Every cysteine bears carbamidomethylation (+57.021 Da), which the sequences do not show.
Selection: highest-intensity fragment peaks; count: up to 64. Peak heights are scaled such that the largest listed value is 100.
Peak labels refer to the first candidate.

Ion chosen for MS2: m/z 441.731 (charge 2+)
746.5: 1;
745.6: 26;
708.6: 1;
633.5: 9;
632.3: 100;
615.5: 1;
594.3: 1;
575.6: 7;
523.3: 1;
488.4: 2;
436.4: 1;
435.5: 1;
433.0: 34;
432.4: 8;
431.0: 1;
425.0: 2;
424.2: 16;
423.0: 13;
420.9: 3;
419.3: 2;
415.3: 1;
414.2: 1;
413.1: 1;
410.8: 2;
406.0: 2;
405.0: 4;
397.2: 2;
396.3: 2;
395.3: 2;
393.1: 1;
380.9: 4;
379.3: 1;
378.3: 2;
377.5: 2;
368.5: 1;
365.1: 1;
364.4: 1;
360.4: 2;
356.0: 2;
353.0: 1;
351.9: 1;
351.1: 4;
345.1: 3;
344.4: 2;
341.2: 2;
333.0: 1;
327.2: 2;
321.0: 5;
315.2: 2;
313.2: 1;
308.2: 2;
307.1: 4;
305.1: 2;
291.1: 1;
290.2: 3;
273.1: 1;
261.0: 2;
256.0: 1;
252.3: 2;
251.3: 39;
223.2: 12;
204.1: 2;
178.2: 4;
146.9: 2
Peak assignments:
- 223.2: a2
- 251.3: b2
- 290.2: b3-H2O
- 395.3: b4
- 433.0: precursor-H2O++
- 488.4: y4
- 575.6: y5
- 632.3: y6
- 633.5: y6 isotope
- 745.6: y7
- 746.5: y7 isotope
Rank 1: HLGSQANR
Assignment confidence: firm
Mods: none
Elemental formula: C35H59N15O12
Matched intensity: 63%
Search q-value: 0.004
From protein: Glucose-6-phosphate 1-dehydrogenase (G6PD, P11413)
Position in protein: 129-136
Organism: Homo sapiens
Cleavage: one end was not made by the enzyme

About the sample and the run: Source organism: Homo sapiens. The sample: strain: HEK293T; material: Flag-immunopurified G6PD from cells; genotype: G6PD site-specific acetyl-lysine K95; extract: in-gel trypsin digest of G6PD band. Protease used: trypsin. Instrument used: LTQ Orbitrap. Fragmentation used: CID. Fragment masses are of low resolution, good to about 0.5 m/z.